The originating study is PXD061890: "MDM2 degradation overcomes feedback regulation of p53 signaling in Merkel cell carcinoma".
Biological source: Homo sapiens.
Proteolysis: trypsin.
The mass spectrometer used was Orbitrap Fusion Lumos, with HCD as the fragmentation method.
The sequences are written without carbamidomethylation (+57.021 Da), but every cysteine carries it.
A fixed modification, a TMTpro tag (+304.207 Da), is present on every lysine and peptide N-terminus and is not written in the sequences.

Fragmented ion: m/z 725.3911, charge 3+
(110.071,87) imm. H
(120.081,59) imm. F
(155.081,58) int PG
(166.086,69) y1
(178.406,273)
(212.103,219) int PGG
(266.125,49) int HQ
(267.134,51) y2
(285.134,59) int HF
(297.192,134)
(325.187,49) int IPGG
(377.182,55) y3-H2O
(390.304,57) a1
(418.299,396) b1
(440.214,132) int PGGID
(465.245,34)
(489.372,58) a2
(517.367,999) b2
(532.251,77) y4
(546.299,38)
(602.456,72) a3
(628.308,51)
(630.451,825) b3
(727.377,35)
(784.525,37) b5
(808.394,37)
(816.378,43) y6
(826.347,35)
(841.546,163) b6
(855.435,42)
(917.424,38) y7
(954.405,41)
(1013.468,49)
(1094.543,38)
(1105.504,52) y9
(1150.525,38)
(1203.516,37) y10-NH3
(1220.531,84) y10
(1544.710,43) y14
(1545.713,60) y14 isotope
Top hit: LVIPGGIDTSTHFHQTF
Estimated confidence: 0.99
Modified residues: only the fixed ones
Elemental formula: C94[13C]7H153N23[15N]2O28
Mass error: +1.0 ppm
Backbone bonds with an ion: 12 of 16
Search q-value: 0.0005
Taxon: Homo sapiens
Specificity: one end was not made by the enzyme
Order not fixed by the main ion series: P4-G5, T9-S10, H12-F13, H14-Q15